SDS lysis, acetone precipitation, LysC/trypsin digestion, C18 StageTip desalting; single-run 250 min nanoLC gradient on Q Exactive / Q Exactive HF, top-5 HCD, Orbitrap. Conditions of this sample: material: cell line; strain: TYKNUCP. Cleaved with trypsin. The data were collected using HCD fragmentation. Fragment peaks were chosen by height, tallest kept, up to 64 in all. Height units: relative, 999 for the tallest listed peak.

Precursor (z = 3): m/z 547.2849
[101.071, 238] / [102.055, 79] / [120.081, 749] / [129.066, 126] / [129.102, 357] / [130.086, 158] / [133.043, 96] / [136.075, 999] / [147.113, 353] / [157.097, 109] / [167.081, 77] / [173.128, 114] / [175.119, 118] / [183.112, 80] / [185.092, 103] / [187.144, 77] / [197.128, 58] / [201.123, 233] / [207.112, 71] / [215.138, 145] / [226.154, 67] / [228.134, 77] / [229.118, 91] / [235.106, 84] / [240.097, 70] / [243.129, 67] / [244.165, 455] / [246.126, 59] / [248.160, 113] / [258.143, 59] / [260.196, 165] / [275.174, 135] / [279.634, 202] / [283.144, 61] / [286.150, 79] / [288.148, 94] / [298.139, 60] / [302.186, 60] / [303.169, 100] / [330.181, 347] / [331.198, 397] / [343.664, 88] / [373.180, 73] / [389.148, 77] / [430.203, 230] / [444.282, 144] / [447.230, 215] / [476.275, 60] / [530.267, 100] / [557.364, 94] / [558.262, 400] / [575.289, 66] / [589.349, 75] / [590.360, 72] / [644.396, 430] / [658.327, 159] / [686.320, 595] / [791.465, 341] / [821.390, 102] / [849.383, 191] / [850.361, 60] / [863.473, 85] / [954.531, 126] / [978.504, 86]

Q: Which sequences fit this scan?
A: RESGQQYFSIISPK
Conf.: 99%
Runners-up: none

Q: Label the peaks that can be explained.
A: 101.071 [imm Q]; 102.055 [imm E]; 120.081 [imm F]; 129.102 [y1-H2O]; 130.086 [y1-NH3]; 136.075 [imm Y]; 147.113 [y1]; 157.097 [y3-H2O++]; 167.081 [int. SP-H2O]; 173.128 [int. SI-CO]; 183.112 [int. SI-H2O]; 185.092 [int. SP]; 201.123 [int. SI]; 207.112 [int. FS-CO]; 226.154 [y2-H2O]; 235.106 [int. FS]; 244.165 [y2]; 279.634 [b5++]; 286.150 [b2]; 331.198 [y3]; 343.664 [b6++]; 373.180 [b3]; 430.203 [b4]; 444.282 [y4]; 530.267 [a5]; 557.364 [y5]; 558.262 [b5]; 644.396 [y6]; 658.327 [a6]; 686.320 [b6]; 791.465 [y7]; 821.390 [a7]; 849.383 [b7]; 954.531 [y8]

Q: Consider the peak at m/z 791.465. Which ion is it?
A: You are looking at y7 at m/z 791.465, which corresponds to the last 7 residues (FSIISPK), charge 1+.

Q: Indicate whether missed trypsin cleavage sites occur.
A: 1 in total, after R1.